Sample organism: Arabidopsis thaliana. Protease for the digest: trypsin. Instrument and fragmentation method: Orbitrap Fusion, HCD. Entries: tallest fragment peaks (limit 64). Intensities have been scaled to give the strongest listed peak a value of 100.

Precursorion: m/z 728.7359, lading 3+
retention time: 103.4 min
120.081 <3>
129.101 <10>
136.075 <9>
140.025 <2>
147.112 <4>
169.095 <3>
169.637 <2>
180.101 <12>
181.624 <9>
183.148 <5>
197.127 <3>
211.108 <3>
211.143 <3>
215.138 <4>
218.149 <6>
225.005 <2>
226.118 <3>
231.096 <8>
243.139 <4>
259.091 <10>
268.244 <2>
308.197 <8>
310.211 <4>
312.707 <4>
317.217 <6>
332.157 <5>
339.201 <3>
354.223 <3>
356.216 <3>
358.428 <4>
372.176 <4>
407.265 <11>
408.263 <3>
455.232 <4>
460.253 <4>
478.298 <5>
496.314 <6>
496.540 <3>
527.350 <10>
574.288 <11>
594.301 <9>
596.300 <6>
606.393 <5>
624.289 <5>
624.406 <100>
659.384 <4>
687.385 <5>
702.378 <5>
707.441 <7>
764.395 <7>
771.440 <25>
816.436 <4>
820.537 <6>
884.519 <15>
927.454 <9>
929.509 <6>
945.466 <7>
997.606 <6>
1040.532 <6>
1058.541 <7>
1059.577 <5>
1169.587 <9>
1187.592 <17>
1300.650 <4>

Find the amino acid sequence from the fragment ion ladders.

The precursor, m/z 728.7359 with charge state 3+, has neutral mass 2183.186 Da.

y series, C-terminal end first, starting from the mass of water plus a proton (19.018):
y1 147.112: +128.094 = K
y2 218.149: +71.037 = A
y3 317.217: +99.068 = V
y5 527.350: +210.133 = maybe L/I + P; order not shown
y6 624.406: +97.056 = P
y7 771.440: +147.034 = M(+15.99)
y8 884.519: +113.079 = L/I
y9 997.606: +113.087 = L/I
Interval from the last y ion to the full peptide (MH+): 1186.59 = an unresolved gap

Here is the b series, read from the N-terminus and starting from a proton (1.007):
b2 259.091: +258.084 = a gap consistent with E + E
b3 372.176: +113.085 = L/I
b? 945.466: +573.290 = an unresolved gap
b? 1058.541: +113.075 = L/I
b? 1187.592: +129.051 = E

These singly charged ions give only part of the sequence: <258.084>L<573.290>LELLM[Oxidation]P<210.133>VAK. Read L as L or I.

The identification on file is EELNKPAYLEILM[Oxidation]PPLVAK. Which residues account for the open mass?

258.084 = EE (calculated 258.085)
573.290 = NKPAY (calculated 573.291)
210.133 = PL (calculated 210.137)
Calculated mass 2183.191 Da; observed 2183.186 Da.

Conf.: firm
Peak assignments: y_1-H2O at 129.101, imm Y at 136.075, y_1 at 147.112, internal-PA at 169.095, internal-PL-CO at 183.148, internal-PL at 211.143, y_2 at 218.149, a_2 at 231.096, b_2 at 259.091, internal-PPL at 308.197, internal-PLV at 310.211, y_6++ at 312.707, y_3 at 317.217, internal-PAY at 332.157, internal-LEI at 356.216, b_3 at 372.176, internal-PPLV at 407.265, internal-LM[Oxidation]PP at 455.232, internal-KPAY at 460.253, internal-PPLVA at 478.298, y_5 at 527.350, internal-PAYLE at 574.288, b_10++ at 594.301, b_5-H2O at 596.300, y_6 at 624.406, y_7-CH4SO at 707.441, b_7-H2O at 764.395, y_7 at 771.440, y_8 at 884.519, b_8-H2O at 927.454, b_8 at 945.466, y_9 at 997.606, b_9-H2O at 1040.532, b_9 at 1058.541, b_10-H2O at 1169.587, b_10 at 1187.592, b_11 at 1300.650